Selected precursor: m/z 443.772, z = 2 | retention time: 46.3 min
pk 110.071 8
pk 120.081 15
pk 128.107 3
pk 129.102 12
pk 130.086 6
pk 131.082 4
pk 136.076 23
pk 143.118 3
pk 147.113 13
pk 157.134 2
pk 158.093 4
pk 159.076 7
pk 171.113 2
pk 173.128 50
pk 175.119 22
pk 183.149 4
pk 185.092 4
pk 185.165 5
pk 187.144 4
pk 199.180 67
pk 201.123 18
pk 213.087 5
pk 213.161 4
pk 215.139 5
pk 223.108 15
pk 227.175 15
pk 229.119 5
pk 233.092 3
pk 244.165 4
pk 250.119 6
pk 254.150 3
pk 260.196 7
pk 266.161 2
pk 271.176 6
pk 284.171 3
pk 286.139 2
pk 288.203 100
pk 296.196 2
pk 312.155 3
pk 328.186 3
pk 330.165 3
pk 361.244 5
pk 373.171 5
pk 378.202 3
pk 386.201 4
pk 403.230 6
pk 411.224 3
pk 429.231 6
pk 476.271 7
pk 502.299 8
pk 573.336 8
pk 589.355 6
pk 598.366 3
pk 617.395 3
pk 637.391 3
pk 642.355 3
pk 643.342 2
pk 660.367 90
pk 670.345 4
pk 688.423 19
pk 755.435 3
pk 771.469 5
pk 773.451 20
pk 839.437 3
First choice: ILSAVDLR
Assignment confidence: 99%
Intensity explained: 67%; Backbone bonds with an ion: 7 of 7; From protein: Metastasis-associated protein MTA3 (MTA1-like, A0A0B4KG70); Position in protein: 841-848; Neutral mass: 885.529 Da; Stretches of unproven order: none
Explained peaks: SA-CO internal (131.082), AV-CO internal (143.118), y1-NH3 (158.093), SA internal (159.076), AV internal (171.113), LS-CO internal (173.128), y1 (175.119), a2 (199.180), LS internal (201.123), b2 (227.175), DL internal (229.119), y2-NH3 (271.176), AVD internal (286.139), y2 (288.203), b3-H2O (296.196), VDL internal (328.186), SAVD internal (373.171), y3-NH3 (386.201), y3 (403.230), y4 (502.299), y5 (573.336), y6-H2O (642.355), y6-NH3 (643.342), y6 (660.367), y7-H2O (755.435), y7 (773.451)

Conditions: In terms of species, the sample is from Drosophila melanogaster. Digested with trypsin. Note that the data were acquired on Q Exactive with HCD fragmentation.